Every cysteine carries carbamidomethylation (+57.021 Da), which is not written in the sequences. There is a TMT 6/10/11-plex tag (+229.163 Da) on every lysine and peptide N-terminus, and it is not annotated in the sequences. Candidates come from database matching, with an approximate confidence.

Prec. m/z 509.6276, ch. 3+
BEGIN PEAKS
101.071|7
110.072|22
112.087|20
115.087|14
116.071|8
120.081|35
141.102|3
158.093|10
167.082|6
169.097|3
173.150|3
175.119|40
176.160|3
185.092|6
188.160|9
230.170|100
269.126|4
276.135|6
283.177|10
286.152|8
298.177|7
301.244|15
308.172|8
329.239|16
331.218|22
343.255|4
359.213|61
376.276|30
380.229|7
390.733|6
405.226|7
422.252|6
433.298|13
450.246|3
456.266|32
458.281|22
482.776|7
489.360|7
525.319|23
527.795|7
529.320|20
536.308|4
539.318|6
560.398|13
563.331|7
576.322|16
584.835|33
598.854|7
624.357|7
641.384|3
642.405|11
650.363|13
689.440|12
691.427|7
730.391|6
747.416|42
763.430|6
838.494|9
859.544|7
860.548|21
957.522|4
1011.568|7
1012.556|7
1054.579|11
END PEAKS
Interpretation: EPPARPSLFQR
Confidence: 99%
Modified residues: only the fixed ones | Theoretical neutral mass: 1525.8568 Da | Precursor error: +2.7 ppm | Bonds covered: 8 of 10 | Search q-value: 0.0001
Fragment assignments:
101.07 → imm(Q)
112.09 → imm(R-17)
120.08 → imm(F)
141.10 → int(PA-28)
158.09 → y_1-17
167.08 → int(PS-18)
169.10 → int(PA)
175.12 → y_1
185.09 → int(PS)
230.17 → whole tag
276.14 → int(FQ)
286.15 → y_2-17
298.18 → int(PSL)
331.22 → a_1
359.21 → b_1
390.73 → b_5(2+)
422.25 → int(PPAR)
450.25 → y_3
456.27 → b_2
482.78 → b_7(2+)
525.32 → a_3
527.80 → y_9-17(2+)
536.31 → y_9(2+)
539.32 → b_8(2+)
563.33 → y_4
576.32 → y_10-17(2+)
584.84 → y_10(2+)
624.36 → b_4
650.36 → y_5
730.39 → y_6-17
747.42 → y_6
763.43 → b_5-17
957.52 → y_8-17
1054.58 → y_9-17

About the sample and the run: The sample was taken from Mus musculus. Proteolysis: trypsin. Acquisition was done on Q Exactive HF.